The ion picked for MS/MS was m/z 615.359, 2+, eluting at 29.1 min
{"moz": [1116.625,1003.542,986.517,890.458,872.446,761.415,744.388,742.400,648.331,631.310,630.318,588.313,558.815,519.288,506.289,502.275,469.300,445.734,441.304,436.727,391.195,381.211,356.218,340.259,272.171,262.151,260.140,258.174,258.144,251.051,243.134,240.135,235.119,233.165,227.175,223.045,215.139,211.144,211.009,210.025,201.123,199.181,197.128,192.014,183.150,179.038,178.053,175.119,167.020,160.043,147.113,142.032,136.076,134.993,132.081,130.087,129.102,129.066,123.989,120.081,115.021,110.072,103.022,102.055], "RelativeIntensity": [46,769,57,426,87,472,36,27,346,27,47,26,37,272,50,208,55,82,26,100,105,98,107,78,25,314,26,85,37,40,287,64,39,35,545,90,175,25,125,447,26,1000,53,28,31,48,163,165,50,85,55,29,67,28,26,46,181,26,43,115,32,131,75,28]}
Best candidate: LILEIEKESR (confidence 99%)
Elemental formula: C54H96N14O18 | Explained intensity: 72% | Bonds covered: 9 of 9 | Source protein: Dynein axonemal heavy chain 12 (DNAH12, Q6ZR08) | Position in protein: 612-621 | Taxon: Homo sapiens | Neutral mass: 1228.703 Da
Assignments:
175.119 → y1
262.151 → y2
391.195 → y3
519.288 → y4
648.331 → y5
761.415 → y6
381.211 → y6^2
890.458 → y7
445.734 → y7^2
1003.542 → y8
502.275 → y8^2
1116.625 → y9
558.815 → y9^2
227.175 → b2
340.259 → b3
469.300 → b4
630.318 → y5-18
631.310 → y5-17
744.388 → y6-17
872.446 → y7-18
436.727 → y7-18^2
986.517 → y8-17
199.181 → a2
441.304 → a4
215.139 → internal LE-28
240.135 → internal EK-18
243.134 → internal LE
258.144 → internal EK
356.218 → internal ILE
102.055 → immonium E

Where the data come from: The analysed material came from Homo sapiens. Experimental condition: material: ejaculated spermatozoa. The proteins had been digested by trypsin. Fragmented using HCD.